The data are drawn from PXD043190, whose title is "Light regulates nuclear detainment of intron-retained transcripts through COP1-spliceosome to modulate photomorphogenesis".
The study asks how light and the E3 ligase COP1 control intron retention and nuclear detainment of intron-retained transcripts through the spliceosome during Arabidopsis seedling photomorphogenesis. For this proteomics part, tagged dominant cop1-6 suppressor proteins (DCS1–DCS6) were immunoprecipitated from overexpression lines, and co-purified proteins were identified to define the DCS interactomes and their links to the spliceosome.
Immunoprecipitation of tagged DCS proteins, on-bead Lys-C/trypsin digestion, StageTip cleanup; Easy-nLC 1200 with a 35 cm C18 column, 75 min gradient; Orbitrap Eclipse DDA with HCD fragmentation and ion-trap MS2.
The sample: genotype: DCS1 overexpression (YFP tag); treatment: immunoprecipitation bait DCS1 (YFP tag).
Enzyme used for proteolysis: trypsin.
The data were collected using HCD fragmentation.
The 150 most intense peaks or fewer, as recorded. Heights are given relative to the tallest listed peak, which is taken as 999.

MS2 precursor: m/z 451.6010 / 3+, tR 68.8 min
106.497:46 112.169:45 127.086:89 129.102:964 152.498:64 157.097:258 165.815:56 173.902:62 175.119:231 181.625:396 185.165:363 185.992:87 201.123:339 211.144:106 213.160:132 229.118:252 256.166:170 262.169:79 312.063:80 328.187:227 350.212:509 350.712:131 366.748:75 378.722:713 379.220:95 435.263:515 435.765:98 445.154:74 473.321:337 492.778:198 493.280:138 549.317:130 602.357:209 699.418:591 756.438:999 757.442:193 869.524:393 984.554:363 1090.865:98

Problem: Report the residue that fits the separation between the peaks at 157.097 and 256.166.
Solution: For a gap of 99.069, the match is valine (V), with residue mass 99.068.

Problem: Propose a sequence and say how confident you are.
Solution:
* GVVLDLGPEGIKR (99%)

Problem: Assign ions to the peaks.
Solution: 129.102 (a2), 157.097 (b2), 175.119 (y1), 185.165 (internal-VL-28), 201.123 (internal-LD-28), 213.160 (internal-VL), 229.118 (internal-LD), 256.166 (b3), 328.187 (internal-VLD), 350.212 (y6(2+)), 350.712 (y6(2+) iso1), 378.722 (y7(2+)), 435.263 (y8(2+)), 435.765 (y8(2+) iso1), 473.321 (y4), 492.778 (y9(2+)), 493.280 (y9(2+) iso1), 549.317 (y10(2+)), 602.357 (y5), 699.418 (y6), 756.438 (y7), 757.442 (y7 iso1), 869.524 (y8), 984.554 (y9)

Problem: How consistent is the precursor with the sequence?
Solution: Expected m/z 451.6014; deviation -0.9 ppm.

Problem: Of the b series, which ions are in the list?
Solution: b2 and b3.

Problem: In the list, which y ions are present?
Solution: y1, y4, y5, y6, y7, y8, y9 and y10.